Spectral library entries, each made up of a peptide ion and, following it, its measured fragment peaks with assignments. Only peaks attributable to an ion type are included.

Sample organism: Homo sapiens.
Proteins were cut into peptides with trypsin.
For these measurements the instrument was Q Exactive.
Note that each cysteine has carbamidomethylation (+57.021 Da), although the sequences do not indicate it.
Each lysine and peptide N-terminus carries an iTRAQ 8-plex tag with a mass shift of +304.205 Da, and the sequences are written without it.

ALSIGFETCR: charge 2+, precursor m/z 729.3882
102.06 11 imm E
112.09 11 imm R-NH3
158.09 19 y1-NH3
175.12 60 y1
318.12 12 y2-NH3
348.25 9 a1
376.25 100 b1
436.20 19 y3
489.33 15 b2
558.35 13 b3-H2O
576.36 12 b3
746.47 10 b5
769.33 24 y6
882.41 14 y7
969.45 25 y8
1082.53 30 y9
Estimated confidence: very strong

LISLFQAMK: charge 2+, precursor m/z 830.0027
104.05 8 imm M
305.21 29 intact tag
390.30 16 a1
418.29 100 b1
451.31 55 y1
531.38 31 b2
582.36 10 y2
600.40 15 b3-H2O
618.41 16 b3
653.39 15 y3
713.48 14 b4-H2O
731.49 17 b4
878.57 11 b5
928.51 8 y5
1006.63 12 b6
1077.66 12 b7
1128.63 9 y7
1241.72 9 y8
Estimated confidence: very strong

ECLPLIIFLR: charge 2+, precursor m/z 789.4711
158.09 14 y1-NH3
175.12 82 y1
183.15 31 internal LP-CO
211.14 41 internal LP
233.16 12 internal IF-CO
261.16 15 internal IF
271.18 15 y2-NH3
288.20 12 y2
324.23 36 internal LPL
406.26 8 a1
418.24 12 y3-NH3
434.25 74 b1
435.27 20 y3
437.31 14 internal LPLI
548.35 22 y4
566.29 20 a2
584.38 10 internal PLIIF
594.28 49 b2
679.37 25 a3
707.37 57 b3
871.58 100 y7
917.50 37 b5
984.66 25 y8
1030.59 25 b6
1143.67 13 b7
1144.69 70 y9
Estimated confidence: very strong

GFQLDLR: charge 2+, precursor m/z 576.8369
101.07 4 imm Q
112.09 4 imm R-NH3
157.11 2 y1-H2O
158.09 10 y1-NH3
175.12 32 y1
201.12 2 internal LD-CO
229.12 2 internal LD
271.18 10 y2-NH3
288.20 100 y2
357.18 2 internal QLD
362.23 14 b1
481.31 6 a2
509.30 8 b2
609.36 2 a3
637.36 12 b3
644.37 2 y5
750.44 3 b4
791.44 2 y6
865.47 14 b5
Estimated confidence: very strong